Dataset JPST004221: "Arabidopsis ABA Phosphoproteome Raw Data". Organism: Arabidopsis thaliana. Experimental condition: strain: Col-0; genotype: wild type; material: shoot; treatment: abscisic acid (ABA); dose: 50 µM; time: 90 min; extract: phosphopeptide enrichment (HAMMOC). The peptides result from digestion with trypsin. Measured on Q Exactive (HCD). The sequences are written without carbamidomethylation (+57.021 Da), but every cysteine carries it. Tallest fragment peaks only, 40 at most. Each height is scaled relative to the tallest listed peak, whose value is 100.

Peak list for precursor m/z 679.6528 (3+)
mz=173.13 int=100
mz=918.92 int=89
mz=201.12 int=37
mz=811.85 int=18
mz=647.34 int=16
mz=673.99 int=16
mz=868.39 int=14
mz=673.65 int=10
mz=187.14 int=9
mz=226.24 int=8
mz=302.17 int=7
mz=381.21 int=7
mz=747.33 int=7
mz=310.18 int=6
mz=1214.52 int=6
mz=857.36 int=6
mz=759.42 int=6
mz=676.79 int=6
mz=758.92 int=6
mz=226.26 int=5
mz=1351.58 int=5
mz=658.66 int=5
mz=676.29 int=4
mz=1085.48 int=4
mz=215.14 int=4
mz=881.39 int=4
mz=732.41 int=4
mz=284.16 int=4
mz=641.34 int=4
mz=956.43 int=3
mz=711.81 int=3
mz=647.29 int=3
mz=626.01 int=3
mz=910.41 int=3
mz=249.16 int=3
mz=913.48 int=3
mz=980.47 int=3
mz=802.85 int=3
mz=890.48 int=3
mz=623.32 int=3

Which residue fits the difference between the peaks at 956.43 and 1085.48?
Subtraction gives 129.05, which matches the residue mass of glutamate (E) (129.04).

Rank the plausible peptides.
TVTLEAAHEEVCCGVAYK, very strong

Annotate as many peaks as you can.
a2	173.13
int. TL-CO	187.14
b2	201.12
int. TL	215.14
b3-H2O	284.16
b3	302.17
y2	310.18
y3	381.21
precursor-H2O+++	673.65
precursor-H2O+++ isotope	673.99
y11++	676.29
y11++ isotope	676.79
y12++	711.81
y13++	747.33
y14-H2O++	802.85
y14++	811.85
y7	857.36
y15++	868.39
y16++	918.92
y8	956.43
y9	1085.48
y10	1214.52
y11	1351.58

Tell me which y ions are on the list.
y2, y3, y7, y8, y9, y10, y11, y12, y13, y14, y15 and y16.

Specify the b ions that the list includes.
b2 and b3.

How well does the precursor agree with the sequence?
The deviation from the calculated m/z of 679.6520 is +1.1 ppm.